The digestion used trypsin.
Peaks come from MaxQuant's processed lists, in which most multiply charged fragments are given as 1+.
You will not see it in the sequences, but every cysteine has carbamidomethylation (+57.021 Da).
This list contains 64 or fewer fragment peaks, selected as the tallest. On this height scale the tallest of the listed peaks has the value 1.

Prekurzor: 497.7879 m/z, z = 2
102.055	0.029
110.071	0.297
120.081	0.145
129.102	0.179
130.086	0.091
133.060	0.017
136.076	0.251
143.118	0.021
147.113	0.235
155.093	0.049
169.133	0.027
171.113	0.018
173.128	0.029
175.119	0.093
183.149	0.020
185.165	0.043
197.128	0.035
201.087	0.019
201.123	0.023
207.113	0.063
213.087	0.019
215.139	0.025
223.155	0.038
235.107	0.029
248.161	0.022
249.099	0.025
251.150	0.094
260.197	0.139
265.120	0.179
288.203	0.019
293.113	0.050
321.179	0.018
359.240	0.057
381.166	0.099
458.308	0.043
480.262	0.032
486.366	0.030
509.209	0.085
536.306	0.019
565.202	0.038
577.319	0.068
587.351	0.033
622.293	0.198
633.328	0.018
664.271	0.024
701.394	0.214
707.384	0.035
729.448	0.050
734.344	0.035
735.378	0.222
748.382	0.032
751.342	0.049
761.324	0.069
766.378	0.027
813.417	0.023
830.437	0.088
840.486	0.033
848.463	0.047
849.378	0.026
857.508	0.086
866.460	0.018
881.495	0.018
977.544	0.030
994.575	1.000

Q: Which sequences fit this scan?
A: HQQDLILK, probability 0.99

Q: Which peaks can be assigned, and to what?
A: immonium H (110.071), y1 (147.113), b6 (735.378), b5 (622.293), y1-H2O (129.102), y2 (260.197), y1-NH3 (130.086), y7 (857.508), b4 (509.209), y6 (729.448), b7 (848.463), a6 (707.384), y7-NH3 (840.486), y4 (486.366), b2-NH3 (249.099)

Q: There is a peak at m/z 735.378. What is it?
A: m/z 735.378 is b6: the first 6 residues (HQQDLI), charge 1+.

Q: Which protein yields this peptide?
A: Nuclear matrix constituent protein 1-like protein (LOC104222779, A0A1U7W597, Nicotiana sylvestris), residues 527 to 534; the same sequence is also encoded elsewhere (other genes: 1).

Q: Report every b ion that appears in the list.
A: b4, b5, b6 and b7.

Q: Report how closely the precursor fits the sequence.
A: The m/z should be 497.7876 in theory, so the error is +0.5 ppm.